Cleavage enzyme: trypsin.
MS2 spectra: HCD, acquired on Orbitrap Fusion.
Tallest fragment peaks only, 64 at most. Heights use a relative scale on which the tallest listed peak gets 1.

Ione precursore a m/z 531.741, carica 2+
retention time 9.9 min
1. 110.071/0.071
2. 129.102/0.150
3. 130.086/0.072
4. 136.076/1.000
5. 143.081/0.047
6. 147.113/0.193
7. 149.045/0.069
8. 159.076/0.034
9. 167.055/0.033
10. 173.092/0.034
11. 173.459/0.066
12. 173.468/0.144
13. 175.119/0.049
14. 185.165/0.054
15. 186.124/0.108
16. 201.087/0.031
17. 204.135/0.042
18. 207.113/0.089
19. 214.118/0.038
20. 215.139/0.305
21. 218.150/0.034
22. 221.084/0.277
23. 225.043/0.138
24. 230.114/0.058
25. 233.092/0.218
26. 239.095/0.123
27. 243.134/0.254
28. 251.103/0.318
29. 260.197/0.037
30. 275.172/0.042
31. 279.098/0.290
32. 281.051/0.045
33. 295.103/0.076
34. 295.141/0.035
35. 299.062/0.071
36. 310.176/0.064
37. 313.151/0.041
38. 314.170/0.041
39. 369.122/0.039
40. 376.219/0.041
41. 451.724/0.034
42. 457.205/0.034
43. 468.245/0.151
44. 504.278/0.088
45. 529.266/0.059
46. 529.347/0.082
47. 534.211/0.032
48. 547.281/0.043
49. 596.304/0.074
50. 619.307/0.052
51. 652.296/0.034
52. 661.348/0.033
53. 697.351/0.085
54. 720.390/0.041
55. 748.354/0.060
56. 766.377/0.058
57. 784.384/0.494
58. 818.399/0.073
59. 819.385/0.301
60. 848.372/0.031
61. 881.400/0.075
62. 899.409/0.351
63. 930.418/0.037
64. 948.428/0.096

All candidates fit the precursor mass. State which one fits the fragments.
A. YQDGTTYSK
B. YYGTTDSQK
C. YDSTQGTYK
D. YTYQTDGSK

Candidate C: YDSTQGTYK. Match counts for b and y ions: 2 for A, 3 for B, 8 for C and 2 for D.

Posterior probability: 0.99
Interpreted peaks: 129.102 y1-H2O; 130.086 y1-NH3; 136.076 immonium Y; 147.113 y1; 159.076 internal-GT; 230.114 internal-TQ; 251.103 a2; 279.098 b2; 310.176 y2; 468.245 y4; 596.304 y5; 697.351 y6; 766.377 y7-H2O; 784.384 y7; 881.400 y8-H2O; 899.409 y8